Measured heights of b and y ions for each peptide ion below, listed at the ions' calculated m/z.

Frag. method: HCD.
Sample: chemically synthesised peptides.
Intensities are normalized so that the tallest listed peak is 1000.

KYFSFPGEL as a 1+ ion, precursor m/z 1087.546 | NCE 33
261.145 / 39 [y2+]
292.166 / 128 [b2+]
318.166 / 64 [y3+]
415.219 / 1000 [y4+]
439.234 / 256 [b3+]
526.266 / 220 [b4+]
562.287 / 287 [y5+]
673.334 / 662 [b5+]
770.387 / 34 [b6+]
827.409 / 34 [b7+]
956.451 / 68 [b8+]

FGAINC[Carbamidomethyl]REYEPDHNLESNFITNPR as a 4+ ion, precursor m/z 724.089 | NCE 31
175.119 / 151 [y1+]
205.097 / 298 [b2+]
272.172 / 126 [y2+]
276.134 / 184 [b3+]
386.215 / 111 [y3+]
389.218 / 66 [b4+]
487.262 / 1000 [y4+]
600.346 / 519 [y5+]
620.774 / 32 [b10++]
649.288 / 43 [b16+++]
721.363 / 97 [y12++]
747.415 / 199 [y6+]
765.336 / 42 [b19+++]
795.344 / 67 [b13++]
827.403 / 119 [y14++]
835.712 / 113 [y20+++]
836.713 / 46 [b21+++]
852.365 / 123 [b14++]
861.458 / 55 [y7+]
873.407 / 147 [y21+++]
897.086 / 145 [y22+++]
908.907 / 49 [b15++]
916.093 / 322 [y23+++]
948.490 / 155 [y8+]
973.429 / 152 [b16++]
1016.945 / 64 [b17++]
1073.966 / 307 [b18++]
1077.532 / 154 [y9+]
1147.500 / 95 [b19++]
1190.616 / 46 [y10+]
1240.542 / 68 [b10+]

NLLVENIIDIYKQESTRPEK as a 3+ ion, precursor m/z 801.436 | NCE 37
147.113 / 290 [y1+]
228.134 / 1000 [b2+]
341.218 / 684 [b3+]
569.329 / 126 [b5+]
630.357 / 85 [y5+]
717.389 / 241 [y6+]
803.925 / 161 [y13++]
846.432 / 170 [y7+]
917.489 / 112 [y15++]
974.490 / 501 [y8+]
982.010 / 188 [y16++]
1031.544 / 210 [y17++]
1088.086 / 154 [y18++]
1102.585 / 392 [y9+]
1378.733 / 169 [y11+]
1493.759 / 454 [y12+]
1606.844 / 209 [y13+]

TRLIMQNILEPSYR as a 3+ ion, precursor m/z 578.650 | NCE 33
175.119 / 125 [y1+]
258.156 / 25 [b2+]
261.637 / 137 [y4++]
308.186 / 12 [b5++]
338.182 / 45 [y2+]
371.240 / 25 [b3+]
372.215 / 64 [b6++]
425.214 / 74 [y3+]
429.237 / 105 [b7++]
484.324 / 264 [b4+]
485.779 / 69 [b8++]
522.267 / 1000 [y4+]
615.365 / 260 [b5+]
651.310 / 412 [y5+]
743.423 / 255 [b6+]
764.394 / 984 [y6+]
857.466 / 787 [b7+]
877.478 / 59 [y7+]
970.550 / 175 [b8+]
991.521 / 59 [y8+]
1083.634 / 24 [b9+]
1212.677 / 22 [b10+]

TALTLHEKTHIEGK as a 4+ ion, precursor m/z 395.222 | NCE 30
147.113 / 105 [y1+]
173.092 / 326 [b2+]
204.134 / 399 [y2+]
286.176 / 67 [b3+]
292.164 / 97 [y5++]
333.177 / 216 [y3+]
342.687 / 40 [y6++]
360.193 / 263 [y9+++]
397.888 / 166 [y10+++]
406.735 / 38 [y7++]
431.570 / 291 [y11+++]
446.261 / 209 [y4+]
469.265 / 302 [y12+++]
471.256 / 81 [y8++]
492.944 / 73 [y13+++]
539.786 / 1000 [y9++]
583.320 / 140 [y5+]
596.328 / 327 [y10++]
646.852 / 589 [y11++]
684.367 / 123 [y6+]
703.394 / 71 [y12++]
812.462 / 140 [y7+]
941.505 / 173 [y8+]
1078.564 / 53 [y9+]

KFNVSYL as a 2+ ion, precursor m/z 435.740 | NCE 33
132.102 / 1000 [y1+]
276.171 / 46 [b2+]
288.661 / 15 [b5++]
295.165 / 176 [y2+]
390.214 / 82 [b3+]
489.282 / 137 [b4+]
576.314 / 139 [b5+]
739.377 / 84 [b6+]

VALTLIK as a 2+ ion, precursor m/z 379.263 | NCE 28
147.113 / 82 [y1+]
171.113 / 363 [b2+]
260.197 / 160 [y2+]
284.197 / 20 [b3+]
294.210 / 21 [y5++]
329.729 / 3 [y6++]
373.281 / 91 [y3+]
385.245 / 13 [b4+]
474.329 / 229 [y4+]
498.329 / 9 [b5+]
587.413 / 893 [y5+]
658.450 / 1000 [y6+]

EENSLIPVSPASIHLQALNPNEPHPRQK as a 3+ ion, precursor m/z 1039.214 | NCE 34
147.113 / 59 [y1+]
259.092 / 135 [b2+]
373.135 / 106 [b3+]
460.167 / 155 [b4+]
528.325 / 375 [y4+]
573.251 / 169 [b5+]
686.336 / 111 [b6+]
762.437 / 387 [y6+]
1007.534 / 97 [b19++]
1074.077 / 266 [y19++]
1102.575 / 513 [y9+]
1117.593 / 193 [y20++]
1215.654 / 1000 [y22++]
1216.618 / 882 [y10+]
1272.196 / 111 [y23++]
1329.702 / 223 [y11+]
1400.739 / 242 [y12+]
1528.798 / 184 [y13+]
1641.882 / 107 [y14+]
1778.941 / 156 [y15+]

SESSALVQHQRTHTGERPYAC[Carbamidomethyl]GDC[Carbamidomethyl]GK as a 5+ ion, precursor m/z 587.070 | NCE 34
147.113 / 139 [y1+]
204.134 / 171 [y2+]
217.082 / 902 [b2+]
240.100 / 20 [y4++]
304.114 / 71 [b3+]
364.165 / 537 [y3+]
470.230 / 58 [b9++]
534.259 / 28 [b10++]
536.213 / 50 [y5+]
622.277 / 75 [y16+++]
664.964 / 306 [y17+++]
685.285 / 76 [y12++]
696.244 / 42 [y6+]
710.650 / 684 [y18+++]
735.809 / 156 [y13++]
753.336 / 1000 [y19+++]
786.359 / 893 [y20+++]
799.377 / 36 [b21+++]
818.384 / 121 [b22+++]
824.054 / 457 [y21+++]
847.733 / 344 [y22+++]
854.862 / 38 [y15++]
876.743 / 102 [y23+++]
1027.397 / 54 [y9+]